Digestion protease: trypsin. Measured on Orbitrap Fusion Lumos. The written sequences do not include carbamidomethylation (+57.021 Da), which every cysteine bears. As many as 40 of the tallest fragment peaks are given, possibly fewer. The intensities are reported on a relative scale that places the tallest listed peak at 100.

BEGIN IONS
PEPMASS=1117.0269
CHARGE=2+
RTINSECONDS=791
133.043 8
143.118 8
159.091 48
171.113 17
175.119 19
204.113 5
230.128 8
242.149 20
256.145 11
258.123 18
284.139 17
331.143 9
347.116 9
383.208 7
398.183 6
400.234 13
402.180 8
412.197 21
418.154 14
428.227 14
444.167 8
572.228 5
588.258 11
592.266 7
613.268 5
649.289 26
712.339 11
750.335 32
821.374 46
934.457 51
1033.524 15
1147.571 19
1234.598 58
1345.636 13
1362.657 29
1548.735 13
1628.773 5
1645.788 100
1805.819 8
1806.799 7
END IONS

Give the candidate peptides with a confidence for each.
AVAWCPWQSNVLATGGGTSDR
Confidence in the match: very high

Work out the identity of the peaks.
1645.788 -> y16 | 1234.598 -> y13 | 934.457 -> y10 | 159.091 -> Imm-W | 821.374 -> y9 | 750.335 -> y8 | 1362.657 -> y14 | 649.289 -> y7 | 412.197 -> internal PWQ | 242.149 -> b3 | 175.119 -> y1 | 1147.571 -> y12 | 258.123 -> internal AW | 171.113 -> b2 | 284.139 -> internal PW | 1033.524 -> y11 | 428.227 -> b4 | 418.154 -> internal AWC | 1345.636 -> y14-NH3 | 1548.735 -> y15 | 400.234 -> a4 | 256.145 -> internal PW-CO | 712.339 -> internal PWQSNV | 588.258 -> b5 | 347.116 -> internal WC | 230.128 -> internal AW-CO | 143.118 -> a2 | 444.167 -> internal WCP | 1805.819 -> y17 | 133.043 -> Imm-C(cam) | 592.266 -> y6 | 572.228 -> internal CPWQ | 613.268 -> internal PWQSN | 1628.773 -> y16-NH3

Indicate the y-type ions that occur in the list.
y1, y6, y7, y8, y9, y10, y11, y12, y13, y14, y15, y16 and y17.

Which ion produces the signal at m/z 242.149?
Identity of m/z 242.149: b3 - the first 3 residues (AVA), charge 1+.

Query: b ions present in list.
b2, b3, b4 and b5.

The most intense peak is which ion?
The annotation at m/z 1645.788 is y16, which stands for the last 16 residues (PWQSNVLATGGGTSDR), charge 1+.